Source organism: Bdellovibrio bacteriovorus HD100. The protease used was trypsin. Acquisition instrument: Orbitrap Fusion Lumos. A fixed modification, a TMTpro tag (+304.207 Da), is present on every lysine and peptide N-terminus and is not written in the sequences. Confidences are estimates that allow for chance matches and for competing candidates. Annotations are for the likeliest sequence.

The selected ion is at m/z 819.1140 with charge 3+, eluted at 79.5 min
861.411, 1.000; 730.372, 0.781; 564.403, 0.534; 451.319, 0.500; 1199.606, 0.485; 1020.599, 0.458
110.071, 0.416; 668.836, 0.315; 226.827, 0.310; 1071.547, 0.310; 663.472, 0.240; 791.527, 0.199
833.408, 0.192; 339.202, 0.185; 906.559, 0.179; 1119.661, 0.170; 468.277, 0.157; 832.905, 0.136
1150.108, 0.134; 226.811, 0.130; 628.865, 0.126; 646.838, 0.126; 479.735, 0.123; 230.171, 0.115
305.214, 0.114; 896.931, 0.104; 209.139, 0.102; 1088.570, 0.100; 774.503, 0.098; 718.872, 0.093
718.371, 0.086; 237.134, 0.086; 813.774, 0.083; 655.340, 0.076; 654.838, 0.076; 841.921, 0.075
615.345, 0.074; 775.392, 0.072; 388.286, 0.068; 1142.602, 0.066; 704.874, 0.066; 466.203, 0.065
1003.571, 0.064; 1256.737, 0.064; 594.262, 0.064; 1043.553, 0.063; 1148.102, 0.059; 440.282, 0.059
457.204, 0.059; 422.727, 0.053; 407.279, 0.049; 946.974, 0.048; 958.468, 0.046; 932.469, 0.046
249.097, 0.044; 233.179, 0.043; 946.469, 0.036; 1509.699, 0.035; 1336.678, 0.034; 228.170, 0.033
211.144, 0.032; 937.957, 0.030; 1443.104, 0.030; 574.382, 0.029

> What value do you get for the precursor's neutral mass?
2454.320 Da [(m/z − 1.00728) × 3].

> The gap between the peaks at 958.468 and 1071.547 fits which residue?
The peaks are 113.079 apart, matching leucine or isoleucine (L/I) with residue mass 113.084.

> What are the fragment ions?
451.32: y1 | 564.40: y2 | 663.47: y3 | 791.53: y4 | 906.56: y5 | 1020.60: y6 | 1119.66: y7 | 1256.74: y8 | 628.87: y8^2 | 468.28: b1 | 615.35: b2 | 730.37: b3 | 861.41: b4 | 958.47: b5 | 1071.55: b6 | 1199.61: b7 | 668.84: b8^2 | 718.37: b9^2 | 775.39: b10^2 | 832.91: b11^2 | 896.93: b12^2 | 946.47: b13^2 | 774.50: y4-NH3 | 1003.57: y6-NH3 | 937.96: b13-NH3^2 | 440.28: a1 | 1043.55: a6 | 209.14: int(HV-CO) | 211.14: int(PL) | 237.13: int(HV) | 339.20: int(PLQ) | 457.20: int(VNDQ) | 466.20: int(HVND) | 110.07: imm. H | 305.21: whole tag | 718.87: b9^2 13C | 833.41: b11^2 13C | 946.97: b13^2 13C

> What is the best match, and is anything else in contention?
YFDMPLQHVNDQVLK (99%)

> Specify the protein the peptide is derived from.
Ribosomal protein uS12 methylthiotransferase RimO (rimO, Q6MGT1), residues 270 to 284.

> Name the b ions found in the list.
b1, b2, b3, b4, b5, b6, b7, b8, b9, b10, b11, b12 and b13.

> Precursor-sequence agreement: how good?
With a calculated m/z of 819.1148, the error comes to -1.0 ppm.